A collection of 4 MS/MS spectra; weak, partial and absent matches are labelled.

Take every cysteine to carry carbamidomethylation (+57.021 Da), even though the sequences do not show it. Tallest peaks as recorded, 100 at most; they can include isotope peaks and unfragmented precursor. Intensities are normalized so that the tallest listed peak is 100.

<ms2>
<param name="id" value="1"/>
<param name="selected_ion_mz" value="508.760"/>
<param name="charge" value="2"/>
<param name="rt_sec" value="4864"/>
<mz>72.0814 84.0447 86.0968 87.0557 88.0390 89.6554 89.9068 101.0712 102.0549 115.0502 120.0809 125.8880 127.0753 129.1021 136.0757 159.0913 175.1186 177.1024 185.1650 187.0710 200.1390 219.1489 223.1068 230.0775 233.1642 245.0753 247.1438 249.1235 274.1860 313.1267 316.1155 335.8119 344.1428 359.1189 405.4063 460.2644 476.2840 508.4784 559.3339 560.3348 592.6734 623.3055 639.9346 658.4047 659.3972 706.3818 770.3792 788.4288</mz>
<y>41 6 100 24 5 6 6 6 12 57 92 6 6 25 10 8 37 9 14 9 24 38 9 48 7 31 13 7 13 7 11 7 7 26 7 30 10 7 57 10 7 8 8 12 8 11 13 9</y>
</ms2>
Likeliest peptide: (carb)-ADEVVWVR, probability 99%
Assigned peaks: 72.0814 is Imm-V, 84.0447 is Imm-E-18, 87.0557 is a1, 88.0390 is Imm-D, 102.0549 is Imm-E, 115.0502 is b1, 159.0913 is Imm-W, 175.1186 is y1, 230.0775 is b2, 274.1860 is y2, 344.1428 is int DEV, 359.1189 is b3, 460.2644 is y3, 559.3339 is y4, 560.3348 is y4 M+1, 658.4047 is y5

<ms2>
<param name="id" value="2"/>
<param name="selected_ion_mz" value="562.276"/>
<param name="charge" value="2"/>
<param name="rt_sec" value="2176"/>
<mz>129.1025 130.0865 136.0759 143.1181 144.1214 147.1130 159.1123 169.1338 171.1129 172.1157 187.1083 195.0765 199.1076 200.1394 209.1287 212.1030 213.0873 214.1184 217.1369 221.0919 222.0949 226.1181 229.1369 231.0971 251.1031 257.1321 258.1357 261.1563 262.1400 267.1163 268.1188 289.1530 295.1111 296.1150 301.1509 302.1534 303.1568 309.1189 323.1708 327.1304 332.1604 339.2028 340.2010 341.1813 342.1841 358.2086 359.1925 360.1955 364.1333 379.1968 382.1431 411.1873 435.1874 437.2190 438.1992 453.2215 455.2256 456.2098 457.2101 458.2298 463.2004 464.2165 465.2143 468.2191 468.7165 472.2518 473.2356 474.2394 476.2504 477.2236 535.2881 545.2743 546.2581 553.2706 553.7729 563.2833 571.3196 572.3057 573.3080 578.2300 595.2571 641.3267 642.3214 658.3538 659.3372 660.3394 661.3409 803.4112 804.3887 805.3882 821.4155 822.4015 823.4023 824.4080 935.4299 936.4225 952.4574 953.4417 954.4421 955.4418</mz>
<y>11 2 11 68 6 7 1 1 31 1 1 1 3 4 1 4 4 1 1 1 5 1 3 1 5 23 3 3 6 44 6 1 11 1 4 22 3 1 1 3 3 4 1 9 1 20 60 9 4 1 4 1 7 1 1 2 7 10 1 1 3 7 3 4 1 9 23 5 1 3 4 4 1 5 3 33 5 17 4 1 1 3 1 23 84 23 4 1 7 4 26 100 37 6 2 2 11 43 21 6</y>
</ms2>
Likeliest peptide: GLMYSVNPN(deam)K, probability 50%; alternatively GLMYSVN(deam)PNK, probability 45%
Localization is not certain.
Assigned peaks (first sequence): 129.1025 is y1-18, 130.0865 is y1-17, 136.0759 is Imm-Y, 143.1181 is a2, 144.1214 is a2 M+1, 147.1130 is y1, 159.1123 is int SV-28, 171.1129 is b2, 172.1157 is b2 M+1, 187.1083 is int SV, 212.1030 is int NP, 213.0873 is int PN(deam), 214.1184 is int VN, 251.1031 is int YS, 262.1400 is y2, 267.1163 is int MY-28, 268.1188 is int MY-28 M+1, 295.1111 is int MY, 296.1150 is int MY M+1, 301.1509 is int SVN, 302.1534 is b3, 303.1568 is b3 M+1, 327.1304 is int NPN(deam), 341.1813 is y3-18, 342.1841 is y3-18 M+1, 359.1925 is y3, 360.1955 is y3 M+1, 364.1333 is int MYS-18, 382.1431 is int MYS, 455.2256 is y4-18, 456.2098 is y4-17, 457.2101 is y4-17 M+1, 464.2165 is int YSVN, 468.2191 is y8-18^2, 468.7165 is y8-18^2 M+1, 473.2356 is y4, 474.2394 is y4 M+1, 477.2236 is y8^2, 553.2706 is parent-18^2, 553.7729 is parent-18^2 M+1, 572.3057 is y5, 573.3080 is y5 M+1, 641.3267 is y6-18, 659.3372 is y6, 660.3394 is y6 M+1, 661.3409 is y6 M+2, 804.3887 is y7-18, 805.3882 is y7-18 M+1, 822.4015 is y7, 823.4023 is y7 M+1, 824.4080 is y7 M+2, 935.4299 is y8-18, 953.4417 is y8, 954.4421 is y8 M+1, 955.4418 is y8 M+2

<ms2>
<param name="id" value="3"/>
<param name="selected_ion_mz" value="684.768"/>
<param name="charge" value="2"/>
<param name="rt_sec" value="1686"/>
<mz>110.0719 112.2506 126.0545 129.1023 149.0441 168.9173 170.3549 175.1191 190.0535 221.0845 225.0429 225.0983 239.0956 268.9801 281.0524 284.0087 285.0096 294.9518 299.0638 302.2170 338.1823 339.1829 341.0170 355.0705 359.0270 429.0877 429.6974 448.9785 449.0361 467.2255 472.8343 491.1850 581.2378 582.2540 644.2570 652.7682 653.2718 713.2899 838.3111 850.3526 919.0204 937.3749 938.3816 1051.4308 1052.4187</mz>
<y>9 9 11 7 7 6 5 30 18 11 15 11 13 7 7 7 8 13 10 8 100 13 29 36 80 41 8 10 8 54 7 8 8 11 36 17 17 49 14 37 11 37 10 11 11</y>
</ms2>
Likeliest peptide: (ac)-M(ox)QNSHMDEYR, probability 99%
Assigned peaks: 110.0719 is Imm-H, 175.1191 is y1, 190.0535 is b1, 225.0983 is int SH, 338.1823 is y2, 339.1829 is y2 M+1, 467.2255 is y3, 581.2378 is y9-18^2, 582.2540 is y4, 652.7682 is parent-64^2, 653.2718 is parent-64^2 M+1, 713.2899 is y5, 838.3111 is b7-64, 850.3526 is y6, 1051.4308 is y8

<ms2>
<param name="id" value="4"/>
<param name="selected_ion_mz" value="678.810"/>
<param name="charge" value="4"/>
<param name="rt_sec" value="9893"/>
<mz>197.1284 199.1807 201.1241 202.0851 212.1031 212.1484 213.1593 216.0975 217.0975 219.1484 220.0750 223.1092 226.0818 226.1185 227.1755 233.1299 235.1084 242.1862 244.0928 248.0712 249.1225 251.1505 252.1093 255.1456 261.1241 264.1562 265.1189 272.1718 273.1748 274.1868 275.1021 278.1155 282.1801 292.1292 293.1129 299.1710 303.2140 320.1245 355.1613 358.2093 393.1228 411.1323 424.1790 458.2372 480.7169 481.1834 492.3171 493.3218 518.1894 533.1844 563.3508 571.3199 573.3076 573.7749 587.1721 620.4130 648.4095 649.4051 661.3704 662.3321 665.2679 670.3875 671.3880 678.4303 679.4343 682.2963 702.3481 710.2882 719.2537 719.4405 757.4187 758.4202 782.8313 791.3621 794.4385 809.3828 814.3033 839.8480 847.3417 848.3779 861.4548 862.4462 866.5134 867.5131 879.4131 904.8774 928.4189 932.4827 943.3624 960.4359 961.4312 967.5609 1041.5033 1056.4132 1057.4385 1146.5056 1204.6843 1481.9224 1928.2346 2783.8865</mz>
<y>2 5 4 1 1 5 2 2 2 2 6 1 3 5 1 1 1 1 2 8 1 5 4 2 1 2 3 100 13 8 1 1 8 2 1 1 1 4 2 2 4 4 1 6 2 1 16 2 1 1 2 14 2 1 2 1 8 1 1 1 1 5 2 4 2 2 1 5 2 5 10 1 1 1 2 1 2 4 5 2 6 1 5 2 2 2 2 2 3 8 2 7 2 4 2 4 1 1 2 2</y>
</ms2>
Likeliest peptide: HNNDTQHIWESDSNEFSVIADPR picked at isotope +1, probability 90%
Assigned peaks: 213.1593 is int VI, 216.0975 is int NE-28, 217.0975 is int FS-18, 226.0818 is int NE-18, 235.1084 is int FS, 244.0928 is int NE, 251.1505 is int HI, 252.1093 is b2, 255.1456 is y2-17, 272.1718 is y2, 273.1748 is y2 M+1, 424.1790 is b7^2, 458.2372 is y4, 480.7169 is b8^2, 481.1834 is b4, 518.1894 is int WESD, 571.3199 is y5, 670.3875 is y6, 671.3880 is y6 M+1, 710.2882 is b6, 757.4187 is y7, 758.4202 is y7 M+1, 782.8313 is b13^2, 839.8480 is b14^2, 847.3417 is b7, 960.4359 is b8, 961.4312 is b8 M+1, 1146.5056 is b9

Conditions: Organism(s): Homo sapiens. Proteins were digested with trypsin. Fragmentation by HCD.